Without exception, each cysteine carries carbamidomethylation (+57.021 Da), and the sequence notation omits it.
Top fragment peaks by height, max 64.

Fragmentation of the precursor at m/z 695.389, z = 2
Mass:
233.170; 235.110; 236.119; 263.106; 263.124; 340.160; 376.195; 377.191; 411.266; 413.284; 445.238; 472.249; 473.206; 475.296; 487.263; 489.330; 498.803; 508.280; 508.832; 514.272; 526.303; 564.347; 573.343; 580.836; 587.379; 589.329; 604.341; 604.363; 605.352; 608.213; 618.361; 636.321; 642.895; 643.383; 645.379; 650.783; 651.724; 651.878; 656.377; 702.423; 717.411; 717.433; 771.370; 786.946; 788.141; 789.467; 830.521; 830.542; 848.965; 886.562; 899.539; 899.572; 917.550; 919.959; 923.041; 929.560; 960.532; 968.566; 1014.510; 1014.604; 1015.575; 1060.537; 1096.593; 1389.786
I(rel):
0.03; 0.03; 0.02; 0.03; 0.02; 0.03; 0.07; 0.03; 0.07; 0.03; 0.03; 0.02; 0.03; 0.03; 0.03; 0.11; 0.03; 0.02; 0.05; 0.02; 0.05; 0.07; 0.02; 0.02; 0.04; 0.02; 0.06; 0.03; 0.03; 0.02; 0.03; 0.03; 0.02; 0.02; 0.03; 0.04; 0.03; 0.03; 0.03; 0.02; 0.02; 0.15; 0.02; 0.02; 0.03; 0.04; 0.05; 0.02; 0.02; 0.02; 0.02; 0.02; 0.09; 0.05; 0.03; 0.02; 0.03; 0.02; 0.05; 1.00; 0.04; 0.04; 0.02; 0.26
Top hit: DFIPSILDVSRK
P(correct): 0.99
Other possibilities: -
Elemental formula: C63H104N16O19
Explained intensity: 56%
Bonds covered: 6 of 11
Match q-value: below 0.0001
Peak identities: 604.341 (y5), 717.433 (y6), 830.521 (y7), 917.550 (y8), 1014.604 (y9), 564.347 (y10^2+), 263.106 (b2), 376.195 (b3), 899.539 (y8-H2O), 498.803 (y9-H2O^2+), 235.110 (a2), 1389.786 (parent), 411.266 (internal-IPSI)

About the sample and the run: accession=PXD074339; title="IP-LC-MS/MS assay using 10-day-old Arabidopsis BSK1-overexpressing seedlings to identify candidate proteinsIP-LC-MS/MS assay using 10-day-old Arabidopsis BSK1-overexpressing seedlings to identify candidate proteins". The material is from Arabidopsis thaliana. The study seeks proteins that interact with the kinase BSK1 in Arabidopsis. Seedling proteins extracted in sucrose/Tris buffer, anti-GFP magnetic bead immunoprecipitation, DTT reduction, iodoacetamide alkylation, trypsin digestion; Easy-nLC 1200 coupled to timsTOF Pro LC-MS/MS. Digested with trypsin. Acquisition details: instrument timsTOF Pro, fragmentation CID.